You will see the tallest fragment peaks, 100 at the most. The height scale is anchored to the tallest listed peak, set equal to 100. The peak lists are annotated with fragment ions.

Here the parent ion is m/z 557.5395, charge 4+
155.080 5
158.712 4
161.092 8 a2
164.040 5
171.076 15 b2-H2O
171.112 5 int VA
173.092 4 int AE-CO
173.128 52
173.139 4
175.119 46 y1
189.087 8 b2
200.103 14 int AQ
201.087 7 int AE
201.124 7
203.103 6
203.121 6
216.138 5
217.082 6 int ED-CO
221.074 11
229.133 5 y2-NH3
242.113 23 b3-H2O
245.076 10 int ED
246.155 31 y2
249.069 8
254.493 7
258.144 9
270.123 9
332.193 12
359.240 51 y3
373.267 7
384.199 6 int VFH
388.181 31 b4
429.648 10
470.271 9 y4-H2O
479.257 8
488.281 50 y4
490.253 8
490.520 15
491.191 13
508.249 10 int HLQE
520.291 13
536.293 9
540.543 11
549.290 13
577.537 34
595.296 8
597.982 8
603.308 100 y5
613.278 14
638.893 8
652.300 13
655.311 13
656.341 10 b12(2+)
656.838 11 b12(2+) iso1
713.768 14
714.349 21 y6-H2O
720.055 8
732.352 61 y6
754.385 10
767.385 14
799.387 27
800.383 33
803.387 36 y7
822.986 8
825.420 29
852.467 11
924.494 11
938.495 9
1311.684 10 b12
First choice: TSAQVAVFHLQEIAEDELAR
How sure: firm
Molecular formula: C97H155N27O33 | Error: +0.4 ppm | Organism: Homo sapiens | Observed mass: 2226.129 Da | Stretches of unproven order: T1-S2, A3-Q4, V5-E12

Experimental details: This sample is of Homo sapiens origin. Sample conditions: method: label-free. Digestion was done with trypsin. Fragment ions were generated by HCD.